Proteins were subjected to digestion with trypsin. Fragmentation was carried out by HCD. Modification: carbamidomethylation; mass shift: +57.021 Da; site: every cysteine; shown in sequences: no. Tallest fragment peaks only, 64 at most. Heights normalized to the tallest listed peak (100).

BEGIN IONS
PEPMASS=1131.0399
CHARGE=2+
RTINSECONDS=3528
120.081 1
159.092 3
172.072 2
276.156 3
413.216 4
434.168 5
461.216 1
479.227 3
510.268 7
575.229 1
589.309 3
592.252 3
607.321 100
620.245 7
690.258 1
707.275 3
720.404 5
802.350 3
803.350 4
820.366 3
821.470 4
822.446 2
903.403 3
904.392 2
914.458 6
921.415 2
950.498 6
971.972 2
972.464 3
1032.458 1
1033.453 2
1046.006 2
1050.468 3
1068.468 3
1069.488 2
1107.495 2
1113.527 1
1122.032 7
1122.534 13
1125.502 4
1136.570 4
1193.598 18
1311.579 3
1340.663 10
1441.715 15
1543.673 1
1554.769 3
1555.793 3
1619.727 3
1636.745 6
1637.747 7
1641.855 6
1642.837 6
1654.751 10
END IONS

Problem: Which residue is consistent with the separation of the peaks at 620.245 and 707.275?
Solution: A residue mass of 87.032, that of serine (S), matches the observed gap of 87.030.

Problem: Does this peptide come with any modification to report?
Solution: No, none.

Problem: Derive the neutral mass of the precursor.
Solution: Neutral mass: 2260.065 Da; formula: (m/z − 1.00728) × 2.

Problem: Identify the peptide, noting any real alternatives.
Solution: GNFDWSLTFGWETLPPHEK
How sure: confident, 99%

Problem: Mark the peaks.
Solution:
120.081 F immonium
159.092 W immonium
172.072 b2
276.156 y2
413.216 y3
434.168 b4
461.216 PPHE internal
510.268 y4
589.309 y5-H2O
592.252 a5
607.321 y5
620.245 b5
690.258 b6-NH3
707.275 b6
720.404 y6
802.350 b7-H2O
820.366 b7
903.403 b8-H2O
904.392 b8-NH3
914.458 y15²⁺
921.415 b8
950.498 y8
971.972 y16²⁺
1050.468 b9-H2O
1107.495 b10-H2O
1122.032 parent-H2O²⁺
1122.534 parent-NH3²⁺
1125.502 b10
1136.570 y9
1193.598 y10
1311.579 b11
1340.663 y11
1441.715 y12
1636.745 b14-H2O
1637.747 b14-NH3
1654.751 b14

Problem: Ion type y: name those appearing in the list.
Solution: y2, y3, y4, y5, y6, y8, y9, y10, y11, y12, y15 and y16.